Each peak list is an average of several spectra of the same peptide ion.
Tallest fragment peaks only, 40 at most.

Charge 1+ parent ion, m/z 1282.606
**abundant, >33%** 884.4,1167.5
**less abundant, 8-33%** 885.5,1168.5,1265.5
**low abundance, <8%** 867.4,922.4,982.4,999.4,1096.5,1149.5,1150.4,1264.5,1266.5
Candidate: DAPDYQYLAAR
Probability: 90%
Mods: none
Elemental formula: C57H83N15O19
Monoisotopic mass: 1281.5990 Da
Cleavages seen: 4 of 10
Fragment assignments:
| m/z | ion |
|---|---|
| 884.4 | y7 |
| 999.4 | y8 |
| 1096.5 | y9 |
| 1167.5 | y10 |
| 1264.5 | precursor-H2O |
| 1265.5 | precursor-NH3 |
| 885.5 | y7 iso1 |
| 1168.5 | y10 iso1 |

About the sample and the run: The biological source of the sample is Escherichia coli. Fragmentation type: CID. Expect fragment mass errors of up to 0.5 m/z.